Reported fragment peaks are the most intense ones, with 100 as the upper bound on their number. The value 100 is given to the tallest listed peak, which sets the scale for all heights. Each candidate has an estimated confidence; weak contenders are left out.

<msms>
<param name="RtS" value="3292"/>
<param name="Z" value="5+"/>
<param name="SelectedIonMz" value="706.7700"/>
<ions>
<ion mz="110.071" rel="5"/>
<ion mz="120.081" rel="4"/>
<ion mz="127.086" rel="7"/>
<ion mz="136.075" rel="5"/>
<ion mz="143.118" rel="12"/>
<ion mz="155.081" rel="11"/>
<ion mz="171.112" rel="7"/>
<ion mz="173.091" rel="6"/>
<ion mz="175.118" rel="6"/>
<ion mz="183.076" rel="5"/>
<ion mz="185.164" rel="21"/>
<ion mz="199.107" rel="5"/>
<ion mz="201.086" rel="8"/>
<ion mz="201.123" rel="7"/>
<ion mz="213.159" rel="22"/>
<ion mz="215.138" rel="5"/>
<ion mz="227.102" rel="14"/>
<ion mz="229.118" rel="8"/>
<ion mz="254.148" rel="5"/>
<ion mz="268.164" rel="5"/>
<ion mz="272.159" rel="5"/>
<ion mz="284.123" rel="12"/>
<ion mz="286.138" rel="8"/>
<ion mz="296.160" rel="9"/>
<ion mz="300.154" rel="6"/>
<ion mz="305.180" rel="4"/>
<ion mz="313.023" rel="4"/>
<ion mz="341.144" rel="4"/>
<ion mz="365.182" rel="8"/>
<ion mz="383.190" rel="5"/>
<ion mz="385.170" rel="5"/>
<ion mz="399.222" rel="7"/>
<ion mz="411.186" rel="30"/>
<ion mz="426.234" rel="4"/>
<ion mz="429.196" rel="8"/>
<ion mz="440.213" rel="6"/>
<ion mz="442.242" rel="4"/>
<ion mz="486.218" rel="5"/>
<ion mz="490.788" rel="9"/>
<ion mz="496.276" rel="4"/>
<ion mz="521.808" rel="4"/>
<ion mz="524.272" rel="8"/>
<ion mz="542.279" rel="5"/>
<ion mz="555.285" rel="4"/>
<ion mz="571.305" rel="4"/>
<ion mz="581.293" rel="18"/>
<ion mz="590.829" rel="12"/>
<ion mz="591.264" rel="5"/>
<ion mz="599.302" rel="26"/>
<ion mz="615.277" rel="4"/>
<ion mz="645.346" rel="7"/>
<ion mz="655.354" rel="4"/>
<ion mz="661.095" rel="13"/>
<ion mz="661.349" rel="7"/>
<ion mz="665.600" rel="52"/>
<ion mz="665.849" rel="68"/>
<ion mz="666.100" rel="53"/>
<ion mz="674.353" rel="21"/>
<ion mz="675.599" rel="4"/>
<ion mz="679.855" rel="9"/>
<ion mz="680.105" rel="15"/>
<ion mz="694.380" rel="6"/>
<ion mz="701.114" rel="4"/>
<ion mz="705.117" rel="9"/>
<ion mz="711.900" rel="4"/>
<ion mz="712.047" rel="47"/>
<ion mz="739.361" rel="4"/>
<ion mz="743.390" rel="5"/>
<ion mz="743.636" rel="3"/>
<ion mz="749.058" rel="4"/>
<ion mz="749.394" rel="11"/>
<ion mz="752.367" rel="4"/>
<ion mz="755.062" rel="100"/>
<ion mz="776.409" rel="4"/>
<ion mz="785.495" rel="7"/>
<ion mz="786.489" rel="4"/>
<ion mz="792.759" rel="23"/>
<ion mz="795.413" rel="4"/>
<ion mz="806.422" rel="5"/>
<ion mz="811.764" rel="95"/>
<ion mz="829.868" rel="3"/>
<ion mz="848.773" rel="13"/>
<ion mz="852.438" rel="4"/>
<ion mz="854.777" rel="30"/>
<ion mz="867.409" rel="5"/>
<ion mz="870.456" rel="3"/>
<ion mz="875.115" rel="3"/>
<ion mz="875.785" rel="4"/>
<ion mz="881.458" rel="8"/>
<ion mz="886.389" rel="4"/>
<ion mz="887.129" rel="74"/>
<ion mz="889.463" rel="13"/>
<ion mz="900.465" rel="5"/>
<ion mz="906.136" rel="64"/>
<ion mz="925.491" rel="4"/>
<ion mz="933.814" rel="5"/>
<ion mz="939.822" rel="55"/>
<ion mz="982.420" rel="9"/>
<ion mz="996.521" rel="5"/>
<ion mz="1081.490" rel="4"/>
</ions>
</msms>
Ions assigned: 201.086 -> b2 | 429.196 -> b4 | 542.279 -> b5 | 599.302 -> b6 | 870.456 -> b9 | 881.458 -> y16-NH3^2 | 183.076 -> b2-H2O | 296.160 -> b3-H2O | 411.186 -> b4-H2O | 524.272 -> b5-H2O | 581.293 -> b6-H2O | 694.380 -> b7-H2O | 795.413 -> b8-H2O | 852.438 -> b9-H2O | 173.091 -> a2 | 571.305 -> a6 | 110.071 -> immonium H
Sequence: EALDLGITGPEGIEISRPEELEAEATHRVITIA
Confidence in the match: low, 60%

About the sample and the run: Species sampled: Homo sapiens. Fragmentation type: HCD.